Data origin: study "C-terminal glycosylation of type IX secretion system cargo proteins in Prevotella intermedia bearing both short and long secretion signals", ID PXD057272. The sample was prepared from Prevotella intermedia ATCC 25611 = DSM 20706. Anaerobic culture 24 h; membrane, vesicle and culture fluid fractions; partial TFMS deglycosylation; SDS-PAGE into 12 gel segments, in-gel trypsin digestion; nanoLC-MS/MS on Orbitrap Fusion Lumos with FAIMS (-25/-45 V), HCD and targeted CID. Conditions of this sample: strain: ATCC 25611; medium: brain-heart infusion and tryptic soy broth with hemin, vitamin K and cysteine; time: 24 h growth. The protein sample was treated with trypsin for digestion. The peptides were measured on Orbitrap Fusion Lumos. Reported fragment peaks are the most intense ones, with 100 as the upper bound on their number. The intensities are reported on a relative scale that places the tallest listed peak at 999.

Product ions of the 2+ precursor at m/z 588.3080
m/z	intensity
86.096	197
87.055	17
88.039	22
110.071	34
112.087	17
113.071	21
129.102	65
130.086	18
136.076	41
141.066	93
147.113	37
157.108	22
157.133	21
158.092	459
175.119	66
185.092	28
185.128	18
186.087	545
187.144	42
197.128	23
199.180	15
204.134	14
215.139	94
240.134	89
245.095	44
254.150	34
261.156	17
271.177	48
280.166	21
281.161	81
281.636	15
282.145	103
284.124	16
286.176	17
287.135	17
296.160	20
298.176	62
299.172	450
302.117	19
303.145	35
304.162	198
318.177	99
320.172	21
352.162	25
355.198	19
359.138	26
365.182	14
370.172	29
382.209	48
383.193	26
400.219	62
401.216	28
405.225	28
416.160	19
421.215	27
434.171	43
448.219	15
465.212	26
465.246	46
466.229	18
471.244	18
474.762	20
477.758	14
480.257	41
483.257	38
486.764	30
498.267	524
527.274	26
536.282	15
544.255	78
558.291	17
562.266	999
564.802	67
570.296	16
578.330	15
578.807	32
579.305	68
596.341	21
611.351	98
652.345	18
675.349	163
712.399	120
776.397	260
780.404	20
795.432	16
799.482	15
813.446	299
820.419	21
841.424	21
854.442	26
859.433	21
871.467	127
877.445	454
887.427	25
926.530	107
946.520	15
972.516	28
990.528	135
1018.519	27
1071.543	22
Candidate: NALTTLPM(ox)GGGK, probability 0.99
PTMs: oxidation on M8 | Calculated mass: 1174.6016 Da | Matched intensity: 77% | Backbone bonds with an ion: 10 of 11 | Neutral mass: 1174.601 Da | Order taken from the database: N1-A2
Fragment matches: {"immonium L/I": 86.096, "a1": 87.055, "y1-H2O": 129.102, "y1-NH3": 130.086, "y1": 147.113, "int. AL-CO": 157.133, "a2": 158.092, "int. AL": 185.128, "b2": 186.087, "int. LT-CO": 187.144, "int. LT-H2O": 197.128, "y2": 204.134, "int. LT": 215.139, "int. PM(ox)": 245.095, "y3": 261.156, "a3": 271.177, "b3-H2O": 281.161, "y6^2": 281.636, "b3-NH3": 282.145, "int. ALT": 286.176, "b3": 299.172, "int. PM(ox)G": 302.117, "y4": 318.177, "int. PM(ox)GG": 359.138, "b4-H2O": 382.209, "b4-NH3": 383.193, "b4": 400.219, "y5-CH4SO": 401.216, "int. PM(ox)GGG": 416.160, "y5": 465.212, "b5-H2O": 483.257, "y10-H2O^2": 486.764, "y6-CH4SO": 498.267, "y6": 562.266, "precursor-H2O^2": 579.305, "b6-H2O": 596.341, "y7-CH4SO": 611.351, "y7": 675.349, "y8-CH4SO": 712.399, "y8": 776.397, "y9-CH4SO": 813.446, "y9-H2O": 859.433, "y9": 877.445, "y10-CH4SO": 926.530, "y10-H2O": 972.516, "y10": 990.528}